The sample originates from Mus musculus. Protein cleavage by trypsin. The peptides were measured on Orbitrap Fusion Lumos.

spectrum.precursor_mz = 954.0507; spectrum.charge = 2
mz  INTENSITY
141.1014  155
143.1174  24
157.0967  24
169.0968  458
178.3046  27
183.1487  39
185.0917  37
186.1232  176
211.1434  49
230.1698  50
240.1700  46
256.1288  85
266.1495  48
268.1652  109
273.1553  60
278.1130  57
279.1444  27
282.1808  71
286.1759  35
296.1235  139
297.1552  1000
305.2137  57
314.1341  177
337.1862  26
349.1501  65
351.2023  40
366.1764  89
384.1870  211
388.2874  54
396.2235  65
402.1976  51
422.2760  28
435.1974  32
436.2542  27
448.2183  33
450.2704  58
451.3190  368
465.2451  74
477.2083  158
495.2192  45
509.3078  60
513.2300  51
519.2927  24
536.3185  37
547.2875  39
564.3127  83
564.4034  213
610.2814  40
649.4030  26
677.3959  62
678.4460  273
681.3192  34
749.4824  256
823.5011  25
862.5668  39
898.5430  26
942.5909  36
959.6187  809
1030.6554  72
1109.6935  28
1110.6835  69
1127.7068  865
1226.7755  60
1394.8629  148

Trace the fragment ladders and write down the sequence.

Since the precursor at m/z 954.0507 has charge 2+, its neutral mass is 1906.087 Da.

Series: y; read from: C-terminus; start: water plus a proton (19.018):
y1 451.3190: +432.3012 = K(+304.21)
y2 564.4034: +113.0844 = L/I
y3 678.4460: +114.0426 = N
y4 749.4824: +71.0364 = A
y5 862.5668: +113.0844 = L/I
y6 959.6187: +97.0519 = P
y7 1030.6554: +71.0367 = A
y8 1127.7068: +97.0514 = P
y9 1226.7755: +99.0687 = V
y11 1394.8629: +168.0874 = maybe A + P; order not shown
Delta (MH+ - last y): 512.23 = residues not identified by this step

b ladder from the N-terminus, baseline proton = 1.007:
b(n) 314.1341: +313.1268 = residues not identified by this step
b(n) 513.2300: +199.0959 = maybe A + Q; order not shown
b(n) 610.2814: +97.0514 = P
b(n) 681.3192: +71.0378 = A

These singly charged ions give only part of the sequence: [gap 313.1268][gap 199.0959]PAVPAPLANLK[TMTpro]. Mass does not tell L from I, so L stands for either.

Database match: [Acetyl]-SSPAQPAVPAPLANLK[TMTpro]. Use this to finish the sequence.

313.1268: [Acetyl]-SSP, 313.127 by calculation
199.0959: AQ, 199.096 by calculation
The peptide's calculated mass is 1906.085 Da.

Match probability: 99%
Fragment ions: 451.3190 y1, 564.4034 y2, 678.4460 y3, 749.4824 y4, 862.5668 y5, 959.6187 y6, 1030.6554 y7, 1127.7068 y8, 1226.7755 y9, 1394.8629 y11, 314.1341 b3, 513.2300 b5, 610.2814 b6, 681.3192 b7, 942.5909 y6-NH3, 1110.6835 y8-NH3, 296.1235 b3-H2O, 495.2192 b5-H2O, 141.1014 internal PA-CO, 157.0967 internal SP-CO, 169.0968 internal PA, 183.1487 internal PL-CO, 185.0917 internal SP, 211.1434 internal PL, 256.1288 internal SPA, 266.1495 internal PAP, 268.1652 internal PAV, 282.1808 internal APL, 297.1552 internal PAQ, 384.1870 internal SPAQ, 396.2235 internal QPAV, 436.2542 internal PAVPA, 450.2704 internal PAPLA, 465.2451 internal PAQPA, 509.3078 internal PLANL, 564.3127 internal PAQPAV, 305.2137 intact tag